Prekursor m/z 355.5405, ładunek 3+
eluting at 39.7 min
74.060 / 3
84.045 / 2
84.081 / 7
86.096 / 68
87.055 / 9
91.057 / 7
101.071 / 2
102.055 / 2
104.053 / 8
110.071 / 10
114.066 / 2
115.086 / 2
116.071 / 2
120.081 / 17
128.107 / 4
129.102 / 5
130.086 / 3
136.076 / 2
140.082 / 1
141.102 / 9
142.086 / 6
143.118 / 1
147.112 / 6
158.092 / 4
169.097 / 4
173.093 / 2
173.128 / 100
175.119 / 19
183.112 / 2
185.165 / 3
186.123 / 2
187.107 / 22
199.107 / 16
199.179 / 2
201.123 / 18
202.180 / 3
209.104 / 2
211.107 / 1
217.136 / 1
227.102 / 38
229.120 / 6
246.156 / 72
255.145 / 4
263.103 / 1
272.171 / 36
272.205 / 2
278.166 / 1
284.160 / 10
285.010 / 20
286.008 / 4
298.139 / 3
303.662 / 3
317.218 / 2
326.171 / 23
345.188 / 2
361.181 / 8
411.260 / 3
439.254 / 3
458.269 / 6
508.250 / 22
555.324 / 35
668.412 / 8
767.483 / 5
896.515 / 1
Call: APEVLPK[+58.0055]PR (prob. 75%) or something unlisted (prob. 25%)
Neutral mass: 1063.600 Da
Fragment assignments: 175.119 (y1+), 272.171 (y2+), 458.269 (y3+), 555.324 (y4+), 278.166 (y4++), 668.412 (y5+), 767.483 (y6+), 896.515 (y7+), 169.097 (b2+), 298.139 (b3+), 158.092 (y1-NH3+), 255.145 (y2-NH3+), 141.102 (a2+), 326.171 (internal-PEV), 439.254 (internal-PEVL), 84.045 (immonium E-H2O), 86.096 (immonium L/I), 102.055 (immonium E)

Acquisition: Organisms in this study: Caenorhabditis elegans and Homo sapiens. The digest was prepared with trypsin. The peptide ions were fragmented by HCD; the mass spectrometer was Q Exactive HF.